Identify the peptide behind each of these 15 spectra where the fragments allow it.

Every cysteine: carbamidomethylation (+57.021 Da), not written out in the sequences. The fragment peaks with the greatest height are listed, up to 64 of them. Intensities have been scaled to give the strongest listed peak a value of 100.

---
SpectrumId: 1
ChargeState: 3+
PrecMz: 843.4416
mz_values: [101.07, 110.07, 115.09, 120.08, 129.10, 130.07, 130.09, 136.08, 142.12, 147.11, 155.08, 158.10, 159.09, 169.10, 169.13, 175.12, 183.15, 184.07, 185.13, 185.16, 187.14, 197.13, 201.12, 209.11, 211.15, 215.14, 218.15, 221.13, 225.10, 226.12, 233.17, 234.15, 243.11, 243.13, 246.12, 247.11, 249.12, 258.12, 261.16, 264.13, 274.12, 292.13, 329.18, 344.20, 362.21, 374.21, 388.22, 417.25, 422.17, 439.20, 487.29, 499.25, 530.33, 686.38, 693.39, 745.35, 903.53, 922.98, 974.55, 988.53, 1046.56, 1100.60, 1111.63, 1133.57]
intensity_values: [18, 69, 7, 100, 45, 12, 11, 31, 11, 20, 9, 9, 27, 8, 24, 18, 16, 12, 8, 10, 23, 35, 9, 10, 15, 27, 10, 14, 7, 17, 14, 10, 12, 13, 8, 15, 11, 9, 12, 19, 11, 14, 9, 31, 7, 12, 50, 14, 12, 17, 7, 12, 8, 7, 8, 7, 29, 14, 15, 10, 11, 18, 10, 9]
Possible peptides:
* ITFLAN(deam)WHATPYHAPLYLAQAK isolated at M+1 | moderate, 75%
* ITFLANWHATPYHAPLYLAQAK isolated at M+2 | very weak, 10%
Deamidation and a 13C precursor both add about 1 Da.
Marked peaks, assuming the first: imm. Q 101.07, imm. H 110.07, imm. F 120.08, y1-H2O+ 129.10, y1-NH3+ 130.09, imm. Y 136.08, y1+ 147.11, imm. W 159.09, int AP 169.10, int PL-CO 183.15, int LA 185.13, a2+ 187.14, b2-H2O+ 197.13, y2-NH3+ 201.12, int PL 211.15, b2+ 215.14, y2+ 218.15, int TF-CO 221.13, int FL-CO 233.17, int TF 249.12, int FL 261.16, y3-NH3+ 329.18, b3-H2O+ 344.20, b3+ 362.21, int PLY 374.21, y4+ 417.25, int PLYL 487.29, y5+ 530.33, y12++ 686.38, y6+ 693.39, y8+ 903.53, y10+ 1111.63

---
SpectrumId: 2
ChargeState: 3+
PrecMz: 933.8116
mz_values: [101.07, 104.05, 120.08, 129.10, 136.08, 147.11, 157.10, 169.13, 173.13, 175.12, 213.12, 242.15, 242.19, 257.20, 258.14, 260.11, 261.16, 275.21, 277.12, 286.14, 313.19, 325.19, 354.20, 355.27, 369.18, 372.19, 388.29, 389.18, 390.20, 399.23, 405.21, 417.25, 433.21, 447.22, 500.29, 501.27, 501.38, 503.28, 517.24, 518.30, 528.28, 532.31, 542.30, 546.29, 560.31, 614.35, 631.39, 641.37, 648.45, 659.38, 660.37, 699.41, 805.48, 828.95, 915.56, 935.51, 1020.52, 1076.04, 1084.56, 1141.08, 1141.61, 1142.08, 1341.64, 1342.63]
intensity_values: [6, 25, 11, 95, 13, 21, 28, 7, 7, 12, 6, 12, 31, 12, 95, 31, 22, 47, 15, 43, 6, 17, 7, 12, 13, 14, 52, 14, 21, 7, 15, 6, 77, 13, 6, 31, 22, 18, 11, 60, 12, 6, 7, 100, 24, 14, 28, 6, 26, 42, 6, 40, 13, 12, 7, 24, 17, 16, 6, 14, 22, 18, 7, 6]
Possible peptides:
* SGLMQLQGNPDQYDRPVAKPVQVEK isolated at M+2 | strong, 90%
Bonds covered: 9 of 24
Marked peaks: imm. Q 101.07, imm. M 104.05, y1-H2O+ 129.10, imm. Y 136.08, y1+ 147.11, b3+ 258.14, int PVQ 325.19, b4+ 389.18, y4+ 503.28, b5+ 517.24, y6+ 699.41, y14++ 828.95, y18++ 1020.52, y19-NH3++ 1076.04, y19++ 1084.56, y20++ 1141.08

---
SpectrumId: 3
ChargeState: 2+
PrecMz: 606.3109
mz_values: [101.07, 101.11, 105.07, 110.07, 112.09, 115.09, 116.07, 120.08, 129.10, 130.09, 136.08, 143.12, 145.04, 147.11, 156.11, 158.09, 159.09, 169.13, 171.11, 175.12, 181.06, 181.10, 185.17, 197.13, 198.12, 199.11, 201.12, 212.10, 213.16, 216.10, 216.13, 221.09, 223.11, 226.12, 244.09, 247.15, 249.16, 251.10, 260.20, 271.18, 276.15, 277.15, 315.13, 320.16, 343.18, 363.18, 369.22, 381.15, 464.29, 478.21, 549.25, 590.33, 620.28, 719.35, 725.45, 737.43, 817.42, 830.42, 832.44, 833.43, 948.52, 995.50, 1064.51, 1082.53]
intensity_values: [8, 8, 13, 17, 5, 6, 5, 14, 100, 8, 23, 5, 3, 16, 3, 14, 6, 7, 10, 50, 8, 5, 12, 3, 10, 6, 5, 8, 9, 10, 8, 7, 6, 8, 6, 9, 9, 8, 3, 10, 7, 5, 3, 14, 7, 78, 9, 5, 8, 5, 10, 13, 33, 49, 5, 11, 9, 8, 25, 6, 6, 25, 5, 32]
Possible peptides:
* KSYIVAADGMR isolated at M+1 | strong, 90%
Bonds covered: 9 of 10
Marked peaks: a1+ 101.11, imm. R-NH3 112.09, imm. Y 136.08, int VA-CO 143.12, y1-NH3+ 158.09, int VA 171.11, y1+ 175.12, int IV-CO 185.17, b2-H2O+ 198.12, b2-NH3+ 199.11, int IV 213.16, b2+ 216.13, int SY-CO 223.11, int ADG 244.09, int YI-CO 249.16, int SY 251.10, int YI 277.15, int AADG 315.13, y3+ 363.18, y4+ 478.21, y5+ 549.25, y6+ 620.28, y7+ 719.35, y8+ 832.44, y9+ 995.50, y10-H2O+ 1064.51, y10+ 1082.53

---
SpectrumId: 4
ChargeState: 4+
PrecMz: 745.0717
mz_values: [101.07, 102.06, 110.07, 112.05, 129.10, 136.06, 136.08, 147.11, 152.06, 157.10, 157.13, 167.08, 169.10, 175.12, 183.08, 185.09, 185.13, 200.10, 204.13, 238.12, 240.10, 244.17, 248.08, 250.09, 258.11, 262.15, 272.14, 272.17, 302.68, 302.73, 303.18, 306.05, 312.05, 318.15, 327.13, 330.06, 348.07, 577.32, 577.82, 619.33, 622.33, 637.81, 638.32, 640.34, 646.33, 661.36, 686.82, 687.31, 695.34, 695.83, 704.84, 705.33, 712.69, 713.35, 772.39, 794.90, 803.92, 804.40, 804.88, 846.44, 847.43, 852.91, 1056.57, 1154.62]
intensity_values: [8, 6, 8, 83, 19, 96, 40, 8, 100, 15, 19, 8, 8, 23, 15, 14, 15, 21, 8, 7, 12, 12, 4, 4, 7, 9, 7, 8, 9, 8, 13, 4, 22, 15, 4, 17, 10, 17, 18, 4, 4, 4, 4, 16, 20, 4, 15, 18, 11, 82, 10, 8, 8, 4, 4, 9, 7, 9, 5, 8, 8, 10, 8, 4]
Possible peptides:
* AQETTRDGSDS(ph)PSGSVS(ph)PPIANGTNNKK isolated at M+2 | very weak, 15%
* AQET(ph)T(ph)RDGSDSPSGSVSPPIAN(deam)GTNNKK isolated at M+1 | very weak, 5%
* AQETTRDGSDS(ph)PSGS(ph)VSPPIANGTNNKK isolated at M+2 | very weak, 5%
Marked peaks, assuming the first: imm. Q 101.07, imm. E 102.06, y1-H2O+ 129.10, y1+ 147.11, b2-NH3+ 183.08, b2+ 200.10, y11++ 577.32, y11++ isotope 577.82, y6+ 661.36, y8+ 846.44, y10+ 1056.57

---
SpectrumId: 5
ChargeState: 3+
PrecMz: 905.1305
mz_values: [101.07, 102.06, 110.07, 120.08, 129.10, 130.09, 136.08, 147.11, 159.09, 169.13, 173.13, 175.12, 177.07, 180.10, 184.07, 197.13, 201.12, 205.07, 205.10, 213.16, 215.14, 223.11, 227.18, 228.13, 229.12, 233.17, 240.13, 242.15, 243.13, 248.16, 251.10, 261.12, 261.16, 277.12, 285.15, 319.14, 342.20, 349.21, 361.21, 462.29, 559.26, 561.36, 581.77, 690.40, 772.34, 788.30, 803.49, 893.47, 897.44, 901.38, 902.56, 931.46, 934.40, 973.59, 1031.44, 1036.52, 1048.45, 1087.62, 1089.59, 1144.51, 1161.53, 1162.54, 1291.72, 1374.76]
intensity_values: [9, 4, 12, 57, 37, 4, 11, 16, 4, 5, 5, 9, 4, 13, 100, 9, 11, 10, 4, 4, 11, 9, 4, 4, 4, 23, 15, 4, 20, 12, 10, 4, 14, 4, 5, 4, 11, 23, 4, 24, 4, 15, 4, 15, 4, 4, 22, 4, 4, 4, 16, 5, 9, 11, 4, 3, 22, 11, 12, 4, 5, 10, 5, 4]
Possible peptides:
* IFEKDADDNLLM(ox)GFNAVLEVLTTK isolated at M+1 | very strong, 98%
Bonds covered: 15 of 23
Marked peaks: imm. E 102.06, imm. F 120.08, y1-H2O+ 129.10, y1-NH3+ 130.09, y1+ 147.11, int M(ox)G-CO 177.07, int LT-H2O 197.13, int EV-CO 201.12, int M(ox)G 205.07, int GF 205.10, int VL 213.16, int LT 215.14, int LL 227.18, int NL 228.13, int EV 229.12, a2+ 233.17, int LE 243.13, y2+ 248.16, int LM(ox) 261.12, b2+ 261.16, int FE 277.12, int NAV 285.15, int GFN 319.14, int VLE 342.20, y3+ 349.21, y4+ 462.29, y5+ 561.36, y6+ 690.40, y7+ 803.49, y8+ 902.56, b8+ 934.40, y9+ 973.59, b9-NH3+ 1031.44, b9+ 1048.45, y10+ 1087.62, b10-NH3+ 1144.51, b10+ 1161.53, b10+ isotope 1162.54, y12+ 1291.72, y13-CH4SO+ 1374.76

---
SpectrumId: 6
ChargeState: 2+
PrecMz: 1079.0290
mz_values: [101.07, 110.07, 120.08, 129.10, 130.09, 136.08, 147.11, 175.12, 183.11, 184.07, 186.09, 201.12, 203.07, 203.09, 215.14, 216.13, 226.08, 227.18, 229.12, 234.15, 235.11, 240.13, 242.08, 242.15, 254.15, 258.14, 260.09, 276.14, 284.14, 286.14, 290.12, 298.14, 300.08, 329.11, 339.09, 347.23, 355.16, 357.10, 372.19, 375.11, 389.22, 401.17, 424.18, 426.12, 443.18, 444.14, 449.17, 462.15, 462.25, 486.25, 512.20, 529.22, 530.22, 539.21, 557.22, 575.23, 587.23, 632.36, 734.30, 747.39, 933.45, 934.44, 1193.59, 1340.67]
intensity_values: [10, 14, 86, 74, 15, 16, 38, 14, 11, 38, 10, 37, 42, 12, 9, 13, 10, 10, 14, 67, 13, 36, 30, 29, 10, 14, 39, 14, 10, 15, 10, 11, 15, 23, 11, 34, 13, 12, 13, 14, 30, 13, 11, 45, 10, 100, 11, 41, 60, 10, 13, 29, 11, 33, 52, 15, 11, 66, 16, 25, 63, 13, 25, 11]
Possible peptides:
* DSDGSIIQFLFGEDGIDISK isolated at M+1 | very strong, 98%
Bonds covered: 13 of 19
Marked peaks: imm. Q 101.07, imm. F 120.08, y1-H2O+ 129.10, y1-NH3+ 130.09, y1+ 147.11, int SI-H2O 183.11, int SI 201.12, b2+ 203.07, y2-H2O+ 216.13, int II 227.18, int ID 229.12, y2+ 234.15, int GSI-H2O 240.13, int SDG-H2O 242.08, int IQ 242.15, int GSI 258.14, int SDG 260.09, int QF 276.14, int DGI 286.14, b3-H2O+ 300.08, y3+ 347.23, b4-H2O+ 357.10, b4+ 375.11, int IQF 389.22, int DGID 401.17, b5-H2O+ 444.14, b5+ 462.15, y4+ 462.25, b6-H2O+ 557.22, b6+ 575.23, y6+ 632.36, y7+ 747.39, y9+ 933.45, y11+ 1193.59, y12+ 1340.67

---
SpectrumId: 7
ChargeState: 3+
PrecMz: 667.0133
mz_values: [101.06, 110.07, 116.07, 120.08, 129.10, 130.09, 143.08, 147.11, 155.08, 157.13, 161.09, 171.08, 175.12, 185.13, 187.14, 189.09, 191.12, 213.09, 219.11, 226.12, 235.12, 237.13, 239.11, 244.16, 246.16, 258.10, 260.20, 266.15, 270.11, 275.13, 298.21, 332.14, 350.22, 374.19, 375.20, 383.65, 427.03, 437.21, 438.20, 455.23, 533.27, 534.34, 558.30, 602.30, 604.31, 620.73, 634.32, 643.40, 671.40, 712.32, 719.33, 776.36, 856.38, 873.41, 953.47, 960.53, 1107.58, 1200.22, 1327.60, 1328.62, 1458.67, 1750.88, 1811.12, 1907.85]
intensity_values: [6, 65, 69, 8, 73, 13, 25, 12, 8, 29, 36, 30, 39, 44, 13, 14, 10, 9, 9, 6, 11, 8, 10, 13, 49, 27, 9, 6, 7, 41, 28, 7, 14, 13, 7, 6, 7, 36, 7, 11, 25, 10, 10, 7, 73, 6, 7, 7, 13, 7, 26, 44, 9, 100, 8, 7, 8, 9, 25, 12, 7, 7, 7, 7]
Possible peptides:
* LAIVHHPDKNPGDASAEAR isolated at M+1 | very strong, 98%
Bonds covered: 12 of 18
Marked peaks: imm. H 110.07, int PG 155.08, a2+ 157.13, y1+ 175.12, b2+ 185.13, int PD 213.09, int HP 235.12, int VH 237.13, y2+ 246.16, int PGD 270.11, int HH 275.13, b3+ 298.21, int IVH 350.22, int VHH 374.19, y3+ 375.20, y9++ 437.21, int PDKN 455.23, y5+ 533.27, b5+ 534.34, y6+ 604.31, b6+ 671.40, y7+ 719.33, y8+ 776.36, y9-NH3+ 856.38, y9+ 873.41, b10-H2O+ 1107.58, y13+ 1327.60

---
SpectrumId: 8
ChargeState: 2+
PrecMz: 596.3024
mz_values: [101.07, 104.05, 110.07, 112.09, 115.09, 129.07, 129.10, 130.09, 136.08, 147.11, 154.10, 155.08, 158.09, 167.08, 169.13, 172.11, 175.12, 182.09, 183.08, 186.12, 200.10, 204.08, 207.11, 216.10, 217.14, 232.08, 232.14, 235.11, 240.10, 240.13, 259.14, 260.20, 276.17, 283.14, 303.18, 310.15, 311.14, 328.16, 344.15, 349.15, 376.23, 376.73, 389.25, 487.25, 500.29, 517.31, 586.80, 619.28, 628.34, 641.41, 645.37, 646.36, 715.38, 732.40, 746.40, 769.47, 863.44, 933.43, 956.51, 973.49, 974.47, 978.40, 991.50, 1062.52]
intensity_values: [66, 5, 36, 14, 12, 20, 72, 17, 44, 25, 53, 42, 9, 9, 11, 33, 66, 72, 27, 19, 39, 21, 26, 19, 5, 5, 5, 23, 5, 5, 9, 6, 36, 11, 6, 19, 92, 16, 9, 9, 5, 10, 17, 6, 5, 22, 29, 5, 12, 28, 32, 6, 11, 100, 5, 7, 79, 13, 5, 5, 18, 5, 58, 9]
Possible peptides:
* QAQMSQQITR isolated at M+1 | very strong, 99%
Bonds covered: 8 of 9
Marked peaks: a1+ 101.07, imm. M 104.05, imm. R-NH3 112.09, y1-NH3+ 158.09, a2+ 172.11, y1+ 175.12, b2-H2O+ 182.09, b2-NH3+ 183.08, b2+ 200.10, int SQ 216.10, y2-NH3+ 259.14, y2+ 276.17, b3-H2O+ 310.15, b3-NH3+ 311.14, b3+ 328.16, int SQQ 344.15, y3+ 389.25, y8-H2O++ 487.25, y4-NH3+ 500.29, y4+ 517.31, precursor-H2O++ 586.80, y5-NH3+ 628.34, y5+ 645.37, y6-NH3+ 715.38, y6+ 732.40, y7+ 863.44, y8-H2O+ 973.49, y8-NH3+ 974.47, y8+ 991.50

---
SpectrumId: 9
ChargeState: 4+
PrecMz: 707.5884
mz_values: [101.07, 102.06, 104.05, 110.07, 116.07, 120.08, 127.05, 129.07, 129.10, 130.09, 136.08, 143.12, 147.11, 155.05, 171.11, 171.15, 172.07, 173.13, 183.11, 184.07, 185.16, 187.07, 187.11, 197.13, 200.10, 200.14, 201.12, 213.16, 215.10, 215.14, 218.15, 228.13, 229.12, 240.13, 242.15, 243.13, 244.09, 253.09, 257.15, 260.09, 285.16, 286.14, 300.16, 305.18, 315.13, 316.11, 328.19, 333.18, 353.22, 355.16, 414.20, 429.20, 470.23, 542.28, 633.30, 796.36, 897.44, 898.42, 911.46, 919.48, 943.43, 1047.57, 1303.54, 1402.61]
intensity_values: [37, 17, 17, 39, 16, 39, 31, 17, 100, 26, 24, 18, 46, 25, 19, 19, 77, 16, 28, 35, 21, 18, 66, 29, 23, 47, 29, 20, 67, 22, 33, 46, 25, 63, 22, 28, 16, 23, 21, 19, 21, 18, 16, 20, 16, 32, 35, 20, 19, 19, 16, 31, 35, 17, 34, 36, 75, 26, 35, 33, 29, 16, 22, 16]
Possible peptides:
* GALNIDAVAQDGSIVVDNMFYYHDAK isolated at M+1 | weak, 55%
* GALN(deam)IDAVAQDGSIVVDNMFYYHDAK | very weak, 25%
* GALNIDAVAQ(deam)DGSIVVDNMFYYHDAK | very weak, 10%
Deamidation and a 13C precursor both add about 1 Da.
Marked peaks, assuming the first: a2+ 101.07, imm. M 104.05, imm. H 110.07, imm. F 120.08, b2+ 129.07, y1-H2O+ 129.10, y1-NH3+ 130.09, imm. Y 136.08, y1+ 147.11, y2-H2O+ 200.14, y2-NH3+ 201.12, y2+ 218.15, b3+ 242.15, int DGS 260.09, int DAV 286.14, int IDA 300.16, int AQD 315.13, y3+ 333.18, int NIDA 414.20, y4+ 470.23, y5+ 633.30, y6+ 796.36, y7+ 943.43, y10+ 1303.54, y11+ 1402.61

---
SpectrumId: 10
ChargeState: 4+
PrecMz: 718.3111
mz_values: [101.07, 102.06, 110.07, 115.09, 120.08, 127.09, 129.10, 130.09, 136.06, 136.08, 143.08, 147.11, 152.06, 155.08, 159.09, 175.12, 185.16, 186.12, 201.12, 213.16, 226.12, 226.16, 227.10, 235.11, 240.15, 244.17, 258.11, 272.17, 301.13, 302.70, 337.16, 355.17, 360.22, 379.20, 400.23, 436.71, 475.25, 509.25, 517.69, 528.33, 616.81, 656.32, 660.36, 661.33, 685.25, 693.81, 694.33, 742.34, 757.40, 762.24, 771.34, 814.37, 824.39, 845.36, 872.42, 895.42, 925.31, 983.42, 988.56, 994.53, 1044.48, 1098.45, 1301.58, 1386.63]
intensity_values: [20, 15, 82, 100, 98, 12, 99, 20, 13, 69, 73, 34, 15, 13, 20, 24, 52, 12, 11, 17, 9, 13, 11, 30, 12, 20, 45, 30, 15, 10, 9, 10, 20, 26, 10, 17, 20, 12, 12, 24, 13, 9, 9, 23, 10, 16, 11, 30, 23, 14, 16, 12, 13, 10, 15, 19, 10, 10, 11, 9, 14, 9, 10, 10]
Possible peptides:
* AADFPRADS(ph)PDDTKDYQAYWDNVK isolated at M+2 | moderate, 75%
* AADFPRADSPDDT(ph)KDYQAYWDNVK isolated at M+2 | very weak, 10%
These differ only in where the modification sits.
Marked peaks, assuming the first: imm. Q 101.07, a2+ 115.09, imm. F 120.08, y1-H2O+ 129.10, y1-NH3+ 130.09, imm. Y 136.08, b2+ 143.08, y1+ 147.11, imm. W 159.09, b3+ 258.11, y3+ 360.22, y4+ 475.25, y5+ 661.33, y13-H2O++ 814.37, y6+ 824.39, y7+ 895.42, y10+ 1301.58

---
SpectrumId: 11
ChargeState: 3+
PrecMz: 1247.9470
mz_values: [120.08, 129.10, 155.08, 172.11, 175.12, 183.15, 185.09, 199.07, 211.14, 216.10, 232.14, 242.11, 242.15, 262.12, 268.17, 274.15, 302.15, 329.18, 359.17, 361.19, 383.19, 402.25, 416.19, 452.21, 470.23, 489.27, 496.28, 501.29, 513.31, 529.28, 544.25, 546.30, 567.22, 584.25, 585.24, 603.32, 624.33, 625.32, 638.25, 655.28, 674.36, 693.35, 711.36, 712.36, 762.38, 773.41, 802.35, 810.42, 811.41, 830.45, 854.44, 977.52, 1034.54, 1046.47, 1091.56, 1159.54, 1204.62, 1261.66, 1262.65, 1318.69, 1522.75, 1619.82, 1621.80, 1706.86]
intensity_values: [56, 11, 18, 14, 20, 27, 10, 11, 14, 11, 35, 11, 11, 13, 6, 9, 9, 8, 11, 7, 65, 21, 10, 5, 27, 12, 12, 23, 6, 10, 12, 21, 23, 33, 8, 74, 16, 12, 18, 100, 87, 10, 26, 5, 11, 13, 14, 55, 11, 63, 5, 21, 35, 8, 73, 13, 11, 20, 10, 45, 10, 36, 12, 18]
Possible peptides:
* QPFNNAFGTSIFSPIGDLQSPGFGGLGGFGVAGGSGLGR isolated at M+1 | moderate, 75%
* QPFNNAFGTSIFSPIGDLQ(deam)SPGFGGLGGFGVAGGSGLGR | very weak, 20%
Deamidation and a 13C precursor both add about 1 Da.
Marked peaks, assuming the first: imm. F 120.08, int PG 155.08, y1+ 175.12, int PI-CO 183.15, int SP 185.09, int PI 211.14, int QS 216.10, y2+ 232.14, int SPG 242.11, int LQ 242.15, int FN 262.12, int PIG 268.17, int PGF 302.15, int LQS 329.18, int PFN 359.17, int PIGD 383.19, y4+ 402.25, int PGFGG 416.19, y5+ 489.27, int PIGDL 496.28, y6-NH3+ 529.28, int PFNNA 544.25, y6+ 546.30, b5-NH3+ 584.25, y7+ 603.32, int PIGDLQ 624.33, b6-NH3+ 655.28, y8+ 674.36, b7-NH3+ 802.35, y19++ 810.42, y10+ 830.45, y11+ 977.52, y12+ 1034.54, b10-H2O+ 1046.47, y13+ 1091.56, b11-H2O+ 1159.54, y15+ 1261.66, y16+ 1318.69, y19+ 1619.82, b15+ 1621.80, y20+ 1706.86

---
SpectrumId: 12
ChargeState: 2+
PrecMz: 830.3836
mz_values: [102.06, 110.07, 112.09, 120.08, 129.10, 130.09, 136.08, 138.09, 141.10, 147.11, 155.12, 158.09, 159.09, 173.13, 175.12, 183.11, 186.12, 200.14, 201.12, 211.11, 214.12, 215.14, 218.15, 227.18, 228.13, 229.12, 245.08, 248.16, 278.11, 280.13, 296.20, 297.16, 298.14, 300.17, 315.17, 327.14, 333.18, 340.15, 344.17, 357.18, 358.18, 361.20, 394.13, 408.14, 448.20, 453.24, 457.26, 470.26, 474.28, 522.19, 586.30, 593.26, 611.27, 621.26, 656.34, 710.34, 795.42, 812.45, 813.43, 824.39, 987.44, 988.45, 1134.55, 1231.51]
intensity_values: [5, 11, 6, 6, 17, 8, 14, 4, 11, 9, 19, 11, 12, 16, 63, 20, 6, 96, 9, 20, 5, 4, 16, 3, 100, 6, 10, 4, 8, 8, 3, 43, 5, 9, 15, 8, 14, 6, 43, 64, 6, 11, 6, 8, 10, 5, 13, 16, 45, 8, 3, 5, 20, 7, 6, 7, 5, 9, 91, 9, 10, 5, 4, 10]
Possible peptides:
* NLSIDEYNVYDDAK isolated at M+1 | very strong, 99%
Bonds covered: 11 of 13
Marked peaks: imm. E 102.06, y1-H2O+ 129.10, y1-NH3+ 130.09, imm. Y 136.08, y1+ 147.11, a2+ 200.14, y2-NH3+ 201.12, b2-NH3+ 211.11, y2+ 218.15, b2+ 228.13, b3-H2O+ 297.16, b3-NH3+ 298.14, b3+ 315.17, y3+ 333.18, int YDD 394.13, int DEY 408.14, y4+ 448.20, int DEYN 522.19, y5-H2O+ 593.26, y5+ 611.27, y6+ 710.34, y7+ 824.39, y8+ 987.44, y10+ 1231.51

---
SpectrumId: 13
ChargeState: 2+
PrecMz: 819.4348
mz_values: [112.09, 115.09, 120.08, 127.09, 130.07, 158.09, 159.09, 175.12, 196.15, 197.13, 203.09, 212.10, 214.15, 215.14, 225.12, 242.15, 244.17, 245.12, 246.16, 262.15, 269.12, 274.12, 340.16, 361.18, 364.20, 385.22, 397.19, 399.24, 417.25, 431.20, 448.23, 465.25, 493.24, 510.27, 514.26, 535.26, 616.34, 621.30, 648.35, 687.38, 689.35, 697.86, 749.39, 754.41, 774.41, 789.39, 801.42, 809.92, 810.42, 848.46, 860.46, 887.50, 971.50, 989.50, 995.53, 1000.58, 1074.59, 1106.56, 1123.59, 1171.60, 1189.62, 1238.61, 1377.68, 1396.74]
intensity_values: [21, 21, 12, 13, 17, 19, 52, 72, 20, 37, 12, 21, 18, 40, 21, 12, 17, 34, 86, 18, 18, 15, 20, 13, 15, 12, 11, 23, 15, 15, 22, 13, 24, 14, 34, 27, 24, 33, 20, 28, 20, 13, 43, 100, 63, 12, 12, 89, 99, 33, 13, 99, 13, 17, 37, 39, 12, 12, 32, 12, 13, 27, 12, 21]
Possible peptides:
* ELRDQFVTISWSR isolated at M+1 | very strong, 99%
Bonds covered: 12 of 12
Marked peaks: imm. R-NH3 112.09, imm. F 120.08, y1-NH3+ 158.09, imm. W 159.09, y1+ 175.12, a2+ 215.14, b2-H2O+ 225.12, y2-NH3+ 245.12, y2+ 262.15, int SW 274.12, int LRD 385.22, b3+ 399.24, y3-NH3+ 431.20, y3+ 448.23, b4+ 514.26, y4+ 535.26, y5+ 648.35, y11-NH3++ 689.35, y11++ 697.86, y6+ 749.39, y12++ 754.41, b6+ 789.39, precursor-H2O++ 809.92, precursor-H2O++ isotope 810.42, y7+ 848.46, b8-H2O+ 971.50, b8+ 989.50, y8+ 995.53, y9-NH3+ 1106.56, y9+ 1123.59, b10-H2O+ 1171.60, b10+ 1189.62, y10+ 1238.61, y11-NH3+ 1377.68

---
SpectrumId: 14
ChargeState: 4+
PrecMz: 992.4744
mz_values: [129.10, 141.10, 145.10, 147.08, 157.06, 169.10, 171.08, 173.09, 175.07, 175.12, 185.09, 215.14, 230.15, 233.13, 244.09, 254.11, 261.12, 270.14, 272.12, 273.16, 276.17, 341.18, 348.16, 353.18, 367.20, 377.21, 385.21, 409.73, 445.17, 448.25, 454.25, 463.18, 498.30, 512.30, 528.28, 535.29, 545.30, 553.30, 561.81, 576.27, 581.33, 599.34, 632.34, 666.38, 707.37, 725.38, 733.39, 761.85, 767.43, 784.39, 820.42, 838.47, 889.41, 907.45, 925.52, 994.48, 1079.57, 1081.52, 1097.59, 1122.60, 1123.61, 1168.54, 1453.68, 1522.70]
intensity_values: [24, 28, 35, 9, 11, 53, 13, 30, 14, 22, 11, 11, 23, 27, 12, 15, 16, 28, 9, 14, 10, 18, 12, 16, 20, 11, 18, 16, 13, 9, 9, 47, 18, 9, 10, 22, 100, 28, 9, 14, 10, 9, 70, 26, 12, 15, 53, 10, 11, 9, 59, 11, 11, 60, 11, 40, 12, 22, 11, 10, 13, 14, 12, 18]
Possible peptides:
* TAPAPSSIITSAPYSDLTETLTKS(ph)PTSSSSSSTSPATTR isolated at M+1 | strong, 90%
Bonds covered: 19 of 38
Marked peaks: int AP-CO 141.10, a2+ 145.10, int SS-CO 147.08, int SS-H2O 157.06, int AP 169.10, b2+ 173.09, int SS 175.07, y1+ 175.12, int PS 185.09, int IT 215.14, int TK 230.15, int PY-CO 233.13, int PSS-H2O 254.11, int PY 261.12, b3+ 270.14, int PSS 272.12, y5++ 273.16, y2+ 276.17, b4+ 341.18, int PYS 348.16, int PAPS 353.18, y7++ 367.20, y3+ 377.21, int PSSI 385.21, y4+ 448.25, int PYSD 463.18, int PSSII 498.30, y5-NH3+ 528.28, y5+ 545.30, int PAPSSI 553.30, y12-NH3++ 576.27, int PSSIIT 599.34, y6+ 632.34, b8-H2O+ 707.37, b8+ 725.38, y7+ 733.39, y16-H3PO4++ 761.85, y8+ 820.42, b9+ 838.47, y9+ 907.45, y10+ 994.48, b12-H2O+ 1079.57, y11+ 1081.52, b12+ 1097.59, y12+ 1168.54, y15+ 1453.68, y16-H3PO4+ 1522.70

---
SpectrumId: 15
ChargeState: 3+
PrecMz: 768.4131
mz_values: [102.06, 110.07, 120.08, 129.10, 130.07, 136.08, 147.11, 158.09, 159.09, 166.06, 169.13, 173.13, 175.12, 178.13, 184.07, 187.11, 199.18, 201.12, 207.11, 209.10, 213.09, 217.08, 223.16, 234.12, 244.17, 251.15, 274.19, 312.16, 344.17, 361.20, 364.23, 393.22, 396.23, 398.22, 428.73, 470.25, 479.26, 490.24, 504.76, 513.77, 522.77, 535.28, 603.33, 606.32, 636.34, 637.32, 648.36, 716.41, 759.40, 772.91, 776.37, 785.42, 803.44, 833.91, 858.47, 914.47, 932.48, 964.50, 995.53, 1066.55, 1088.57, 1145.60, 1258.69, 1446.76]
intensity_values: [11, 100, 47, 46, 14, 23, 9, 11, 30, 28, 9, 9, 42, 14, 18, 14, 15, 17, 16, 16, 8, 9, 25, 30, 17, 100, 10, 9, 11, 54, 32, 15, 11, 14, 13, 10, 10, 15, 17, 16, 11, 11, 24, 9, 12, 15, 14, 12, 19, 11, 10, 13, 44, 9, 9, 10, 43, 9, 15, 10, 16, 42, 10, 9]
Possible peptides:
* LHLFHHATSLGGVESLIEWR isolated at M+1 | very strong, 99%
Bonds covered: 17 of 19
Marked peaks: imm. E 102.06, imm. H 110.07, imm. F 120.08, y1-NH3+ 158.09, imm. W 159.09, int SL-CO 173.13, y1+ 175.12, int SL 201.12, int HA 209.10, int ES 217.08, a2+ 223.16, b2+ 251.15, y2-NH3+ 344.17, y2+ 361.20, b3+ 364.23, b6++ 393.22, int HLF 398.22, b7++ 428.73, b8-H2O++ 470.25, b8++ 479.26, y3+ 490.24, b9-H2O++ 513.77, b9++ 522.77, y4+ 603.33, b12++ 636.34, b5+ 648.36, y5+ 716.41, y14++ 759.40, b6+ 785.42, y6+ 803.44, y7-H2O+ 914.47, y7+ 932.48, y9+ 1088.57, y10+ 1145.60, y11+ 1258.69, y13+ 1446.76

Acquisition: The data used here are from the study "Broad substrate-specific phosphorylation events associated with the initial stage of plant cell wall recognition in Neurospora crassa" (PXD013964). Taxon: Neurospora crassa. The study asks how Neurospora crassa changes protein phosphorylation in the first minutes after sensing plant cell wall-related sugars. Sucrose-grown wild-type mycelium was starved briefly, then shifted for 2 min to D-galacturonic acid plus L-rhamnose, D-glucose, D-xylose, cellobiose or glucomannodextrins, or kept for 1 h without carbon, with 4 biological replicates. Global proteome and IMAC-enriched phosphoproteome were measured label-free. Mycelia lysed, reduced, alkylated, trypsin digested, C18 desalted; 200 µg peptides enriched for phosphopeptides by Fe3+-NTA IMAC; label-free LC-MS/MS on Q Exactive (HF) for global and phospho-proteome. The enzyme used for digestion was trypsin.